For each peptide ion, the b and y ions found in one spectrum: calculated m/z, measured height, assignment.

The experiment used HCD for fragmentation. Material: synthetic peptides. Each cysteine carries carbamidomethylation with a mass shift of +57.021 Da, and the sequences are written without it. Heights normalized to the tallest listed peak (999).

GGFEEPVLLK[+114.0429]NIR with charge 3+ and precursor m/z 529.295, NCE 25
115.050 60 b2
175.119 50 y1
262.119 120 b3
288.203 30 y2
322.696 80 y4^2+
379.238 210 y5^2+
391.161 60 b4
402.246 160 y3
435.780 280 y6^2+
520.204 60 b5
533.840 999 y8^2+
598.362 220 y9^2+
617.257 20 b6
644.384 290 y4
662.883 420 y10^2+
716.325 100 b7
736.417 180 y11^2+
757.468 240 y5
829.409 80 b8
870.552 190 y6
942.493 20 b9
969.620 20 y7
1066.673 90 y8

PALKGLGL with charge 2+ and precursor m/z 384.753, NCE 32
132.102 549 y1
169.097 789 b2
189.123 659 y2
234.152 20 b5^2+
282.181 250 b3
290.694 50 b6^2+
302.207 40 y3
319.205 20 b7^2+
359.229 60 y4
410.276 90 b4
467.298 230 b5
487.324 999 y5
580.382 120 b6
600.408 639 y6
637.403 110 b7
671.445 909 y7

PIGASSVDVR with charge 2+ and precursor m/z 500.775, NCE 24
211.144 287 b2
268.166 50 b3
274.187 400 y2
339.203 62 b4
426.235 25 b5
452.248 37 y9^2+
575.315 37 y5
662.347 137 y6
727.362 212 b8
733.384 62 y7
790.405 999 y8
903.489 150 y9

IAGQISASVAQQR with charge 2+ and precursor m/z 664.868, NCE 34
175.119 80 y1
185.128 220 b2
242.150 60 b3
303.178 40 y2
370.208 260 b4
431.236 50 y3
483.293 30 b5
502.273 150 y4
601.342 90 y5
688.374 280 y6
759.411 260 y7
846.443 999 y8
959.527 440 y9
1087.585 20 y10
1144.607 150 y11
1215.644 50 y12

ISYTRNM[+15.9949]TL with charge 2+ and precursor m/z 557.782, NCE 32
132.102 60 y1
201.123 330 b2
233.150 100 y2
368.193 20 b6^2+
441.711 30 b7^2+
457.724 30 y7^2+
492.234 50 b8^2+
494.228 10 y4
621.336 50 b5
650.329 120 y5
735.378 60 b6
751.377 390 y6
882.414 80 b7
914.440 669 y7
983.461 170 b8
1001.472 999 y8

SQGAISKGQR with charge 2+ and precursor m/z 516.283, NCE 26
216.098 666 b2
344.156 333 b4
408.738 666 y8^2+
575.326 666 y5
688.410 333 y6
816.469 999 y8